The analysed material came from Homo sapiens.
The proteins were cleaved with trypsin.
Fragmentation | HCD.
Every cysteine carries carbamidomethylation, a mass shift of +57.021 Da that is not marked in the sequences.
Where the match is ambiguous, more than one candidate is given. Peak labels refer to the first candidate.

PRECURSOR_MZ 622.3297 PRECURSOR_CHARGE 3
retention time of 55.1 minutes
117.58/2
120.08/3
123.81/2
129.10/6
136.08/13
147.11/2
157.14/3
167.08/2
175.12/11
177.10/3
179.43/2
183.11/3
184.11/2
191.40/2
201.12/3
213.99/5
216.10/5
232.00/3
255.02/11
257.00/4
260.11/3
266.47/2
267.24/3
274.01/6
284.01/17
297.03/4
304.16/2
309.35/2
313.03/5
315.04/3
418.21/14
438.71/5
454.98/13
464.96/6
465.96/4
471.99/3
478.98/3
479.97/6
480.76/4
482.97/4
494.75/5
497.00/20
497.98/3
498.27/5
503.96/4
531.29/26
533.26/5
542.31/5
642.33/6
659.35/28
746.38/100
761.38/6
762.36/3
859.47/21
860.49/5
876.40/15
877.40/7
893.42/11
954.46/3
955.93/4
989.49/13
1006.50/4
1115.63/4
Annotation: 175.12 [y(1)], 304.16 [y(2)], 418.21 [y(3)], 531.29 [y(4)], 659.35 [y(5)], 746.38 [y(6)], 859.47 [y(7)], 260.11 [b(2)], 893.42 [b(7)], 1006.50 [b(8)], 642.33 [y(5)-NH3], 533.26 [b(4)-H2O], 761.38 [b(6)-NH3], 876.40 [b(7)-NH3], 438.71 [b(7)-NH3(2+)], 989.49 [b(8)-NH3], 494.75 [b(8)-H2O(2+)], 183.11 [internal LS-H2O], 201.12 [internal LS], 216.10 [internal SQ], 136.08 [imm. Y]
Candidates:
* QMYKNLDLLSQLNER | 0.99
Mods: none
Species: Homo sapiens
Order not fixed by the main ion series: Q1-M2, Y3-D7